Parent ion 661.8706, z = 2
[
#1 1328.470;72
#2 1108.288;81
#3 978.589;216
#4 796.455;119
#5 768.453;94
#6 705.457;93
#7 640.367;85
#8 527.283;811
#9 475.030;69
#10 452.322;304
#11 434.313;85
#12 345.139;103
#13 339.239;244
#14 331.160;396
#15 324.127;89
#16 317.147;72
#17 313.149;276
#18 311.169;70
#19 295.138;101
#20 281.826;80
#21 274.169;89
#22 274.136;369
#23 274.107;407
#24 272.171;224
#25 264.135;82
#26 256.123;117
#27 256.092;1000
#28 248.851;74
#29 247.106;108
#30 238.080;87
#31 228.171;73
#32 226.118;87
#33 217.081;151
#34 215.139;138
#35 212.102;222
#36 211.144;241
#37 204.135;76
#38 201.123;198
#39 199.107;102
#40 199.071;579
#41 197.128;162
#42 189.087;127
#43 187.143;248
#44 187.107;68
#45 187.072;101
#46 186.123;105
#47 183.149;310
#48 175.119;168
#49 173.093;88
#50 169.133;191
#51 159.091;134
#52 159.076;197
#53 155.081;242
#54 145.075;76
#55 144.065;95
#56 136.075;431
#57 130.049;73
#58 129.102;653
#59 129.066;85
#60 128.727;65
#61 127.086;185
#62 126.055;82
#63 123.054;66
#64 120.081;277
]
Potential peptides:
1. DTGAPIKIPVGPGT | 99%
Elemental formula: C59H99N15O19; Monoisotopic mass: 1321.7242 Da; Precursor mass error: +1.9 ppm; Bonds covered: 8 of 13; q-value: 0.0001; Residues the ladder does not order: D1-T2, P5-I6, P9-V10, P12-T14
Marked peaks: y3 274.136, y4 331.160, y6 527.283, y7 640.367, y8 768.453, y10 978.589, b2 217.081, b3 274.107, b4 345.139, b8 796.455, y2-18 159.076, y4-18 313.149, b2-18 199.071, b3-18 256.092, a2 189.087, a4 317.147, GP-28 internal 127.086, GA internal 129.066, GP internal 155.081, PV-28 internal 169.133, PI-28 internal 183.149, PV internal 197.128, PI internal 211.144, GPG internal 212.102, GAP internal 226.118, VGPG internal 311.169, PIK internal 339.239, PIKI internal 452.322

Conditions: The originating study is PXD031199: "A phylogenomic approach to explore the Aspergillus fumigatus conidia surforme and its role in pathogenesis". Cleavage enzyme: trypsin. Data acquired on Q Exactive HF.